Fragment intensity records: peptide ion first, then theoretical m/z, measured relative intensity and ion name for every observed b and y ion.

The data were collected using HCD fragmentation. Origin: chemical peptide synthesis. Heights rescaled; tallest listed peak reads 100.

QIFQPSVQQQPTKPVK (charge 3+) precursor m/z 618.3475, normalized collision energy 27
147.113:2 y1,
242.150:6 b2,
335.218:2 y6++,
343.234:7 y3,
389.218:6 b3,
517.277:2 b4,
527.306:2 y9++,
576.840:2 y10++,
620.356:4 y11++,
668.883:100 y12++,
732.912:4 y13++,
797.488:2 y7,
806.446:21 y14++,
862.988:1 y15++,
925.547:3 y8,
1053.605:2 y9,
1336.758:3 y12

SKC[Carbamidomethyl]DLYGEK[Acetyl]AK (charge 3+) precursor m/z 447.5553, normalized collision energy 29
147.113:4 y1,
216.134:5 b2,
218.150:7 y2,
246.100:5 b4++,
287.663:3 y5++,
302.642:2 b5++,
369.195:6 y6++,
376.165:3 b3,
388.255:23 y3,
491.192:25 b4,
517.298:9 y4,
574.320:100 y5,
604.276:29 b5,
737.383:25 y6,
767.339:1 b6

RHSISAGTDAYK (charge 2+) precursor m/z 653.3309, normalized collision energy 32
147.113:25 y1,
294.167:3 b2,
310.176:27 y2,
381.213:20 y3,
463.235:30 y9++,
494.283:4 b4,
496.240:5 y4,
498.746:8 b10++,
581.315:3 b5,
652.353:4 b6,
654.309:100 y6,
709.374:2 b7,
810.422:2 b8,
812.378:2 y8,
925.463:39 y9,
996.486:24 b10,
1012.495:2 y10,
1149.553:2 y11,
1159.549:12 b11

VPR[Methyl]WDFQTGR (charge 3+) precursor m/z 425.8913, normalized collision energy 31
175.119:6 y1,
232.140:6 y2,
333.188:24 y3,
334.679:2 b5++,
367.245:1 b3,
461.247:14 y4,
540.273:6 y8++,
588.799:100 y9++,
608.315:10 y5,
668.352:17 b5,
723.342:2 y6,
815.420:4 b6,
909.421:4 y7

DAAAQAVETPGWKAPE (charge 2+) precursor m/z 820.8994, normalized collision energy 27
187.071:18 b2,
245.113:100 y2,
258.108:41 b3,
316.150:18 y3,
329.146:28 b4,
444.245:17 y4,
457.204:13 b5,
528.241:34 b6,
627.310:16 b7,
630.325:3 y5,
656.830:4 y12++,
756.352:10 b8,
784.399:59 y7,
857.400:17 b9,
885.446:21 y8,
1014.489:22 y9,
1113.557:26 y10,
1184.595:22 y11,
1197.553:4 b12,
1383.690:4 y13,
1396.686:20 b14

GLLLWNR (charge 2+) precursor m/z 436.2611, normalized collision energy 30
171.113:27 b2,
175.119:11 y1,
284.197:26 b3,
289.162:10 y2,
294.666:2 y4++,
351.208:1 y5++,
475.241:100 y3,
588.325:99 y4,
701.409:68 y5

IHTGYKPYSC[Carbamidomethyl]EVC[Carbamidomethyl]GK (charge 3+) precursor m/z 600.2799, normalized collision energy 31
147.113:7 y1,
204.134:15 y2,
251.150:100 b2,
352.198:10 b3,
364.165:23 y3,
399.219:2 b7++,
463.233:10 y4,
480.751:2 b8++,
550.231:23 y9++,
572.283:5 b5,
592.276:7 y5,
614.278:17 y10++,
668.803:2 b11++,
695.810:3 y11++,
700.378:2 b6,
724.321:18 y12++,
752.307:12 y6,
774.845:81 y13++,
839.339:31 y7,
843.374:6 y14++,
1002.402:11 y8,
1099.455:70 y9,
1227.550:3 y10

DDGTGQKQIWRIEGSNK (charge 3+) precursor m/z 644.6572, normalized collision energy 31
131.081:18 y2++,
147.113:36 y1,
231.061:45 b2,
261.156:9 y2,
288.083:27 b3,
389.130:18 b4,
405.209:27 y4,
495.262:18 y8++,
534.252:18 y5,
551.804:18 y9++,
615.833:36 y10++,
643.318:18 b11++,
647.336:9 y6,
679.881:45 y11++,
764.381:36 b13++,
772.421:100 y13++,
792.892:18 b14++,
803.437:18 y7,
822.944:27 y14++,
851.455:45 y15++,
893.429:45 b16++,
908.969:18 y16++,
943.448:9 b9,
989.516:9 y8

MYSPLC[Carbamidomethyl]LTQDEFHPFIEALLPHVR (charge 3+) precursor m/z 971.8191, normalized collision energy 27
175.119:13 y1,
295.111:100 b2,
382.143:83 b3,
479.196:4 b4,
508.299:83 y4,
592.280:13 b5,
621.383:22 y5,
646.380:39 y11++,
714.909:13 y12++,
734.467:13 y6,
752.311:13 b6,
788.443:13 y13++,
805.504:22 y7,
852.965:17 y14++,
865.395:13 b7,
910.478:26 y15++,
934.547:26 y8,
974.507:26 y16++,
1025.031:87 y17++,
1047.631:9 y9,
1081.573:52 y18++,
1161.589:78 y19++,
1194.699:4 y10,
1218.131:17 y20++,
1266.657:87 y21++,
1291.752:70 y11,
1310.173:48 y22++,
1428.811:9 y12

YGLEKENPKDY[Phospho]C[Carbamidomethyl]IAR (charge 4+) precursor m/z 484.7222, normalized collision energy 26
175.119:5 y1,
221.092:3 b2,
246.156:9 y2,
359.240:5 y3,
534.904:3 y12+++,
551.741:8 y8++,
572.599:24 y13+++,
591.606:100 y14+++,
608.763:2 y9++,
737.331:5 y11++,
789.321:2 b12++,
801.853:5 y12++

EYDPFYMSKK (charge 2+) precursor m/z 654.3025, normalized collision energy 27
147.113:7 y1,
275.208:3 y2,
293.113:7 b2,
362.240:10 y3,
408.140:6 b3,
450.736:100 y7++,
493.280:16 y4,
508.250:24 y8++,
589.781:7 y9++,
656.344:24 y5,
803.412:14 y6,
815.325:2 b6,
900.465:99 y7,
946.365:2 b7,
1015.492:40 y8,
1178.555:2 y9

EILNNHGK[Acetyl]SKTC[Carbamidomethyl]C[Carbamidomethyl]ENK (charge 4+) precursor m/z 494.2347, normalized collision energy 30
147.113:9 y1,
243.134:4 b2,
261.156:13 y2,
406.157:2 y6++,
464.212:14 y11+++,
502.226:29 y12+++,
513.721:3 y8++,
540.240:100 y13+++,
550.229:2 y4,
571.928:5 b14+++,
577.935:87 y14+++,
598.774:2 y9++,
615.630:3 y15+++,
627.284:24 y10++,
695.814:20 y11++,
710.260:5 y5,
752.835:7 y12++,
809.857:5 y13++,
811.307:7 y6

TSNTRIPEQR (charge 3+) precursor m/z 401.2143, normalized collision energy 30
175.119:13 y1,
189.087:10 b2,
265.140:5 y4++,
280.643:2 b5++,
303.178:23 y2,
399.733:4 y6++,
432.220:5 y3,
450.257:20 y7++,
507.278:75 y8++,
529.273:34 y4,
550.794:100 y9++,
560.279:4 b5,
642.357:7 y5,
770.416:1 b7